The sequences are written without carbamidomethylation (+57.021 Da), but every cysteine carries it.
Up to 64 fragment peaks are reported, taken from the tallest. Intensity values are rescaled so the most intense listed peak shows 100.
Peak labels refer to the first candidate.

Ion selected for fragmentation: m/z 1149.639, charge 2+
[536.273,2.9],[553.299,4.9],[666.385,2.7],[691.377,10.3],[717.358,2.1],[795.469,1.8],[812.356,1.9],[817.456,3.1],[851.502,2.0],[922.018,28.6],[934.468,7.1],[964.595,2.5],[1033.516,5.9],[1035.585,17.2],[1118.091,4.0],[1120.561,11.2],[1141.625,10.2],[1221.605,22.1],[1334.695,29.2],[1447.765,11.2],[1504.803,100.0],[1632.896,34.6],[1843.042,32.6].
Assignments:
m/z 691.377: y7
m/z 934.468: y9 +QD
m/z 1120.561: y11 +SV
m/z 1221.605: y12 +T
m/z 1334.695: y13 +L
m/z 1447.765: y14 +L
m/z 1504.803: y15 +G
m/z 1632.896: y16 +K
m/z 1843.042: y18 +PI
m/z 922.018: y18^2
m/z 1035.585: y20^2 +LN
m/z 553.299: b5
m/z 666.385: b6 +I
m/z 851.502: b8 +KG
m/z 964.595: b9 +L
m/z 536.273: b5-17
Best hit: IDLNPIKGLLTSVQDTASSVAR, firm
Elemental formula: C99H172N28O34; Calculated monoisotopic mass: 2297.2591 Da; Explained intensity: 92%; Bonds covered: 11 of 21; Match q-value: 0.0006; Neutral mass: 2297.263 Da; Order not shown by the fragments: I1-D2, L3-N4, S12-V13, Q14-D15, T16-R22

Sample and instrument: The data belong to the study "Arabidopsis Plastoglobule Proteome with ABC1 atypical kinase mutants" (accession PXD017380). Organism(s): Arabidopsis thaliana. The peptides come from proteins digested with trypsin. These spectra were measured on Q Exactive.